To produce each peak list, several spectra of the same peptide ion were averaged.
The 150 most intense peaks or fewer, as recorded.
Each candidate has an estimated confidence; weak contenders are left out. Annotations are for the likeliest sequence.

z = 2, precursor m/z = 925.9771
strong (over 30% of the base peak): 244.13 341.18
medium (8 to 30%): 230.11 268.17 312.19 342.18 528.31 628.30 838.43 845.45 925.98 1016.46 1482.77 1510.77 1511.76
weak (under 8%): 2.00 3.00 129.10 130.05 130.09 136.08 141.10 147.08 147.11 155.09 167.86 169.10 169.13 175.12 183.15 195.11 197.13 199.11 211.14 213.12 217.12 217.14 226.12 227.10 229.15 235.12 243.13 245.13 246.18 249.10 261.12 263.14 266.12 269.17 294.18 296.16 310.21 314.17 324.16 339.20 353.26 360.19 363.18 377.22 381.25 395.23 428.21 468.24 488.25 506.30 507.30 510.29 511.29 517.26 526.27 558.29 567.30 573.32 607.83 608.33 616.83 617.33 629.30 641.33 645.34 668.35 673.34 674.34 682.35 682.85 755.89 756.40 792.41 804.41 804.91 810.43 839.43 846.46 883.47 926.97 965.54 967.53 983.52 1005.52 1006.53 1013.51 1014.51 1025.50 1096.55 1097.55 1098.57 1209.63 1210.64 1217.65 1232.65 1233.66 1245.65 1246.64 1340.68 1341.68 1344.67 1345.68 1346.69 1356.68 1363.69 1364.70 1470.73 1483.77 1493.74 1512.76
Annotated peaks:
147.11 y_1
246.18 y_2
506.30 y_4
845.45 y_7
1470.73 y_12
792.41 y_13++
169.10 b_2
268.17 b_3
381.25 b_4
510.29 b_5
641.33 b_6
673.34 b_12++
129.10 y_1-H2O
130.09 y_1-NH3
229.15 y_2-NH3
141.10 a_2
353.26 a_4
925.98 parent++
136.08 Imm-Y
269.17 b_3 isotope
507.30 y_4 isotope
511.29 b_5 isotope
846.46 y_7 isotope
Peptide: APVIEMIN[Deamidated]HPQNPYVK
Conf.: fair
Competing matches: APVIEMINHPQN[Deamidated]PYVK [speculative]
These differ only in where the modification sits.

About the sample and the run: Biological source: Escherichia coli. The fragmentation method was HCD.